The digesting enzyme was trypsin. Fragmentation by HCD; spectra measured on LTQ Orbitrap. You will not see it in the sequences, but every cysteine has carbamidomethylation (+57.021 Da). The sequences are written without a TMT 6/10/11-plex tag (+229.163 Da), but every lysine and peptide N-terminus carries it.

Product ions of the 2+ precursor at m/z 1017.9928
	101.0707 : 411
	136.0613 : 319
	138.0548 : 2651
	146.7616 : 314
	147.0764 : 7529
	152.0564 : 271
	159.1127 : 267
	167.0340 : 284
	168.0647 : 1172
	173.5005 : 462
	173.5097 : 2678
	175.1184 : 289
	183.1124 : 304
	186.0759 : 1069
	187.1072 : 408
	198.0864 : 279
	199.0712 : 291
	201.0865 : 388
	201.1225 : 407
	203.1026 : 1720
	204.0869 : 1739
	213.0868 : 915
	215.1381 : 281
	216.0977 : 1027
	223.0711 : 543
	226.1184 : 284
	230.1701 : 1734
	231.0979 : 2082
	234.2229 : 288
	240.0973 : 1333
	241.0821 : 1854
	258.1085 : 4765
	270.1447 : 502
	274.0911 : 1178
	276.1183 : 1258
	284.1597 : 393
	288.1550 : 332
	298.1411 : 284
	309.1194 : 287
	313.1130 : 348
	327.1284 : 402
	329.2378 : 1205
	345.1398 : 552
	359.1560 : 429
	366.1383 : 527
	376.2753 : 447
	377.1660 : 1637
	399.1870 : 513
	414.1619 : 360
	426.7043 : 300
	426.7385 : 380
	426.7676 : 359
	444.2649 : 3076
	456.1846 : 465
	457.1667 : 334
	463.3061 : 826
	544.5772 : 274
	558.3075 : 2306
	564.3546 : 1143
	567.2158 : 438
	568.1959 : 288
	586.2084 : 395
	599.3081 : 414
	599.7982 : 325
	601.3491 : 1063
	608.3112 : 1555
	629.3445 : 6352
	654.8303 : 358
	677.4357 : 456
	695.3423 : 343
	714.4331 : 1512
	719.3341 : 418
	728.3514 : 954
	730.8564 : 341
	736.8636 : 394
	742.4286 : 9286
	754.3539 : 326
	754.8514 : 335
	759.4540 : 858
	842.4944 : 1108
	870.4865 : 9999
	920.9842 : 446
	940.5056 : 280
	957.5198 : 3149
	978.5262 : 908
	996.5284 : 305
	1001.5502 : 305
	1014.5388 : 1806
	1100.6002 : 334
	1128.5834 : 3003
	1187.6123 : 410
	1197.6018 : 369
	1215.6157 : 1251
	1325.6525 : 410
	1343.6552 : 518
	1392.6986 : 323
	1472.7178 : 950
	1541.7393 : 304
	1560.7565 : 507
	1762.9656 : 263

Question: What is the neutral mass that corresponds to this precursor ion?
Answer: Neutral mass = 2 × (m/z − 1.00728) = 2033.971 Da.

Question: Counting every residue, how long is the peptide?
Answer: The peptide has 17 residues.

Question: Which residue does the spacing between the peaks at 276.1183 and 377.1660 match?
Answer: The step is 101.0477; threonine (T) has residue mass 101.0477 and matches it.

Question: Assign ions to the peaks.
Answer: 147.08: y1 +Q | 276.12: y2 +E | 377.17: y3 +T | 329.24: b1 +V | 444.26: b2 +D | 558.31: b3 +N | 629.34: b4 +A | 742.43: b5 +L | 870.49: b6 +Q | 957.52: b7 +S | 1014.54: b8 +G | 1128.58: b9 +N | 1215.62: b10 +S | 1472.72: b12 +QE | 258.11: y2-H2O | 359.16: y3-H2O | 996.53: b8-H2O | 1197.60: b10-H2O | 1325.65: b11-H2O | 1541.74: b13-H2O | 601.35: a4 | 714.43: a5 | 842.49: a6 | 1187.61: a10 | 159.11: internal SV-CO | 183.11: internal VT-H2O | 187.11: internal SV | 198.09: internal QS-H2O | 201.12: internal VT | 203.10: internal TE-CO | 213.09: internal TE-H2O | 216.10: internal QS | 231.10: internal TE | 270.14: internal SVT-H2O | 288.16: internal SVT | 327.13: internal SQE-H2O | 345.14: internal SQE | 101.07: immonium Q | 230.17: tag ion

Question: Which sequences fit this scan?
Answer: VDNALQSGNSQESVTEQ [0.99]

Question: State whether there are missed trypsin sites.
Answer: Zero.